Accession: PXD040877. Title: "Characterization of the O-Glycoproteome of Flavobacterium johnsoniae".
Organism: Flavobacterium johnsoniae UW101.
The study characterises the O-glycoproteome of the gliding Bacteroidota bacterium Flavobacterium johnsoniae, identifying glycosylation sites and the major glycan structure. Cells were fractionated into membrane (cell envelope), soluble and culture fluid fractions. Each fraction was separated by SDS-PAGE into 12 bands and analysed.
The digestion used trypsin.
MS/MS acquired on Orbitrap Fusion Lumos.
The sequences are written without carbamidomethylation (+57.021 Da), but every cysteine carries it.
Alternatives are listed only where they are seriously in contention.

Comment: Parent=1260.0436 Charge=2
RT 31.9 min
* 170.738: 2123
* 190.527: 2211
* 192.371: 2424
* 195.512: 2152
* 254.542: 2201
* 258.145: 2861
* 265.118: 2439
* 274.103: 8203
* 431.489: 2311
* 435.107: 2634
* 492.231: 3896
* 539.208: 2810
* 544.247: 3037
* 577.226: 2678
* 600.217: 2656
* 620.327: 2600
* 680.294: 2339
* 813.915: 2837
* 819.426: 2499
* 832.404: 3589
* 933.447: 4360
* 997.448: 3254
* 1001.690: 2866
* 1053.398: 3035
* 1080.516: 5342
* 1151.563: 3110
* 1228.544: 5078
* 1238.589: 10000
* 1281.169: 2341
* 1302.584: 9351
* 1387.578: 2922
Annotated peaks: 492.231 [y4]; 620.327 [y5]; 997.448 [y8]; 1302.584 [y11]; 274.103 [b3]; 258.145 [y2-H2O]; 832.404 [y7-CH4SO]; 933.447 [y8-CH4SO]; 1080.516 [y9-CH4SO]; 1151.563 [y10-CH4SO]; 1238.589 [y11-CH4SO]; 577.226 [b6-H2O]
Proposed sequence: SGEYTGYSSDAVSAFTM(+15.99)EKDTEK [0.60]; or anything else [0.40]
Measured neutral mass: 2518.073 Da